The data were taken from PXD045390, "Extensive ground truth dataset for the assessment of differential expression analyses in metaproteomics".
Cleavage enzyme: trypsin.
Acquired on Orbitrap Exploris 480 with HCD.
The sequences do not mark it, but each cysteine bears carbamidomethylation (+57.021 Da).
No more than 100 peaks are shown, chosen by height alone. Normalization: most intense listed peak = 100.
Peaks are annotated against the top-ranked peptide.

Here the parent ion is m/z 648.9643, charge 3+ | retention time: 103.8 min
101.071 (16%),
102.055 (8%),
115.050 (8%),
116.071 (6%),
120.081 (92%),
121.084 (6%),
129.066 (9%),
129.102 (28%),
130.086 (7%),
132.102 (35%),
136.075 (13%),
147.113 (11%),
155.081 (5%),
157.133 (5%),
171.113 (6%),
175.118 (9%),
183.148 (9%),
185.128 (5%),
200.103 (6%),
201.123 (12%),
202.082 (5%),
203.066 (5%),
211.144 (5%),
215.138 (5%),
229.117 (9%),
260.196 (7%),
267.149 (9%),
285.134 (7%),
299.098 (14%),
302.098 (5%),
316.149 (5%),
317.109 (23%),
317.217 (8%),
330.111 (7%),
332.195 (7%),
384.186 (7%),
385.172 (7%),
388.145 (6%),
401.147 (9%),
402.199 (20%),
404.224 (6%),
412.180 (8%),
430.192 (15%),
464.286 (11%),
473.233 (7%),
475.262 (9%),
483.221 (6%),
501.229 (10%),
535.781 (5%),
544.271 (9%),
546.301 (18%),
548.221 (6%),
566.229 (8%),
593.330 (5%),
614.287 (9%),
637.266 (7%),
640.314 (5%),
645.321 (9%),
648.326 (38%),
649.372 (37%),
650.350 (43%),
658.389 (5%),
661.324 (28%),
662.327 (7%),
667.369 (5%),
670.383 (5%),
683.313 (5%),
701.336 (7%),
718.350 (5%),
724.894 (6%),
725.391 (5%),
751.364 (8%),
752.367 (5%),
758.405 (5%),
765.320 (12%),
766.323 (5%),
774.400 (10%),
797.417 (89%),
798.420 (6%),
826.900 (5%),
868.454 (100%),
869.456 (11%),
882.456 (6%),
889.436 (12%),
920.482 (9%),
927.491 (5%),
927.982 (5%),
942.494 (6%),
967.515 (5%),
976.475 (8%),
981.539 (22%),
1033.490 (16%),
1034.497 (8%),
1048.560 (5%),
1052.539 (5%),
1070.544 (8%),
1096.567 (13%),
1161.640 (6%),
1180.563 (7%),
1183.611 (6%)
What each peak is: {"175.12": "y1", "404.22": "y3", "475.26": "y4", "546.30": "y5", "661.32": "y6", "774.40": "y7", "889.44": "y8", "976.48": "y9", "1033.49": "y10", "1180.56": "y11", "566.23": "b5", "637.27": "b6", "765.32": "b7", "330.11": "b3-H2O", "401.15": "b4-H2O", "548.22": "b5-H2O", "102.06": "a1", "316.15": "internal-SDL", "101.07": "Imm-Q", "120.08": "Imm-F", "121.08": "Imm-F M+1", "662.33": "y6 M+1", "766.32": "b7 M+1", "1034.50": "y10 M+1"}
Best match: EM(ox)AAFAQFGSDLDAATQR (99%)
Modified residues: oxidation on M2; Calculated monoisotopic mass: 1943.8683 Da; Cleavages seen: 12 of 17; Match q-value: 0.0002; Measured neutral mass: 1943.871 Da; Stretches of unproven order: E1-F5, T16-Q17